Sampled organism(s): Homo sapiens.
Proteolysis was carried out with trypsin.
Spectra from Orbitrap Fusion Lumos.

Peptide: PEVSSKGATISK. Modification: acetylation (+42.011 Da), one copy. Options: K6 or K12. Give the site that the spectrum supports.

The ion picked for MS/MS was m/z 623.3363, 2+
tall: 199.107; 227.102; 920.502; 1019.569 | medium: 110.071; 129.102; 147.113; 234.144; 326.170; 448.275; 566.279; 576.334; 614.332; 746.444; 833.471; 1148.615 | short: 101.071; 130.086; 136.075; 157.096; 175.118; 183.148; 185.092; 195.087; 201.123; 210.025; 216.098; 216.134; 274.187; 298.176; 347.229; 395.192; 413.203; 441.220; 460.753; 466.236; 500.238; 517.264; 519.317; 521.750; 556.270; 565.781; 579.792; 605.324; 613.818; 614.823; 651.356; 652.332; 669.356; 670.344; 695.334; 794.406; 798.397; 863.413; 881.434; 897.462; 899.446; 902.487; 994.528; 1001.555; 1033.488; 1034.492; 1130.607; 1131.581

Site = K6; peptide = PEVSSK(+42.01)GATISK. The ion evidence from y1 at 147.113, y2 at 234.144 and y6 at 576.334 matches a modified K6 and not a modification on K12.

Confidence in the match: 90%
Peak annotations:
y1-H2O 129.102
y1-NH3 130.086
y1 147.113
a2 199.107
internal-IS 201.123
y2-H2O 216.134
b2 227.102
y2 234.144
a3 298.176
b3 326.170
y3 347.229
b4-H2O 395.192
b4 413.203
b9-H2O^2+ 441.220
y4 448.275
y9^2+ 460.753
b5 500.238
y5 519.317
y6 576.334
precursor-H2O^2+ 614.332
precursor-NH3^2+ 614.823
b6-H2O 652.332
b6 670.344
y7 746.444
b8 798.397
y8 833.471
b9-H2O 881.434
b9 899.446
y9-H2O 902.487
y9 920.502
b10-H2O 994.528
y10-H2O 1001.555
y10 1019.569
y11-H2O 1130.607
y11-NH3 1131.581
y11 1148.615